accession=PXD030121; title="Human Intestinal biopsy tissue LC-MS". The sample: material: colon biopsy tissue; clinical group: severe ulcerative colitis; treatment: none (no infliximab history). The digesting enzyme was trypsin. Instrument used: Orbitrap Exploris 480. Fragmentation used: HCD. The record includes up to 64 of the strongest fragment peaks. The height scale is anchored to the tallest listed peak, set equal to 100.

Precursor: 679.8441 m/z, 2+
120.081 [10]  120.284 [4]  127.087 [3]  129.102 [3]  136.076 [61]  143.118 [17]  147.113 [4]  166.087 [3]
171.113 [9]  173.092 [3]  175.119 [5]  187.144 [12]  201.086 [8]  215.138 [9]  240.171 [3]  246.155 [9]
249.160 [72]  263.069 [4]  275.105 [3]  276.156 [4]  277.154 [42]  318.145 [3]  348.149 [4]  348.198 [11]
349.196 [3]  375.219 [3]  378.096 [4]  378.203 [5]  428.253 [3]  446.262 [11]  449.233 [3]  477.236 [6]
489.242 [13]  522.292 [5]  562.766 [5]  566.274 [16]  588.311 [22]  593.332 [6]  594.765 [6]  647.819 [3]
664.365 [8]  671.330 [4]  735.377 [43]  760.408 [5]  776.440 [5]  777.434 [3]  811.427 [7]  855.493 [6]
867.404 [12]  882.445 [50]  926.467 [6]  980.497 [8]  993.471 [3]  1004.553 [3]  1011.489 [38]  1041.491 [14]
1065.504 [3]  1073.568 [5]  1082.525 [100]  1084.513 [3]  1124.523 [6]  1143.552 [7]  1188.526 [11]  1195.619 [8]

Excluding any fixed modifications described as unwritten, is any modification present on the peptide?
None to report.

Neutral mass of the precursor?
The calculation (m/z − 1.00728) × 2 returns 1357.674 Da.

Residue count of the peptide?
11 residues in total.

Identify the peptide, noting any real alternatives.
YLAEFFVNEAR (probable)

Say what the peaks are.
{"120.081": "immonium F", "136.076": "immonium Y", "173.092": "internal-AE-CO", "175.119": "y1", "201.086": "internal-AE", "246.155": "y2", "249.160": "a2", "277.154": "b2", "477.236": "b4", "489.242": "y4", "588.311": "y5", "671.330": "parent-NH3++", "735.377": "y6", "882.445": "y7", "993.471": "y8-H2O", "1011.489": "y8", "1065.504": "y9-NH3", "1082.525": "y9", "1195.619": "y10"}

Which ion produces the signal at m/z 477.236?
The peak at m/z 477.236 is assigned to b4, which represents the first 4 residues (YLAE), charge 1+.